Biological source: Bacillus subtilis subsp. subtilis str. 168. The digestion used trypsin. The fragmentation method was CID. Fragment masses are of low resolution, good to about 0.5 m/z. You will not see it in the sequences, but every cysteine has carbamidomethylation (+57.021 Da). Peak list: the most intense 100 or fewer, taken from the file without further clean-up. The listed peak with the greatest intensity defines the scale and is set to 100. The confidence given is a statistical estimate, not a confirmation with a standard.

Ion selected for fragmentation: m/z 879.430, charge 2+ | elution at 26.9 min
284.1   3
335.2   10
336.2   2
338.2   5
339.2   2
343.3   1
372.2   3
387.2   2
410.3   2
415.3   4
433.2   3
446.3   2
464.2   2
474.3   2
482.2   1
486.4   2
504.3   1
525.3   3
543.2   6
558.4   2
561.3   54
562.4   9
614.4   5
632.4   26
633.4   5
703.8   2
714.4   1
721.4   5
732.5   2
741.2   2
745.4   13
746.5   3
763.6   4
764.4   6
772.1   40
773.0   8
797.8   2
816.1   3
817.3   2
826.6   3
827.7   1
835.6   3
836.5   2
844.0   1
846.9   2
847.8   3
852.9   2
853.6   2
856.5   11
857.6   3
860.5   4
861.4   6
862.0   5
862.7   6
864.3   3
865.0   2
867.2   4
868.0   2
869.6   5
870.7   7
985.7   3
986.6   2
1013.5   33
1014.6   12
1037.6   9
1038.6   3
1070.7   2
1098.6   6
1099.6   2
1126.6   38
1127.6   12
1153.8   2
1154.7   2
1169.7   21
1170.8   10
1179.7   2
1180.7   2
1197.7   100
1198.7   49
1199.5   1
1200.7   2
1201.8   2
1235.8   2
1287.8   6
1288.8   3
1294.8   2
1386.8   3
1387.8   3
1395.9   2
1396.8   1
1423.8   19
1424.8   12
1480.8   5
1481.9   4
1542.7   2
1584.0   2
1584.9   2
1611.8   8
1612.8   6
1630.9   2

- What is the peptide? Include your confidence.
  SQRVSYYEIAPEGMK
Est. probability: 99%

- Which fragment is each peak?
  y3 335.2
b3 372.2
y4 464.2
b5 558.4
y5 561.3
y5 isotope 562.4
y6-H2O 614.4
y6 632.4
y6 isotope 633.4
b6 721.4
y7 745.4
y7 isotope 746.5
y13++ 772.1
y8-H2O or a7 856.5
b8 1013.5
b8 isotope 1014.6
y9 1037.6
y9 isotope 1038.6
a9 1098.6
b9 1126.6
b9 isotope 1127.6
a10 1169.7
b10 1197.7
b10 isotope 1198.7
y10 1200.7
y10 isotope 1201.8
y11 1287.8
y11 isotope 1288.8
y12 1386.8
y12 isotope 1387.8
b12 1423.8
b12 isotope 1424.8
b13 1480.8
b13 isotope 1481.9
b14 1611.8
b14 isotope 1612.8

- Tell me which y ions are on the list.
  y3, y4, y5, y6, y7, y9, y10, y11, y12 and y13.

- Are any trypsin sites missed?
  It contains 1, located after R3.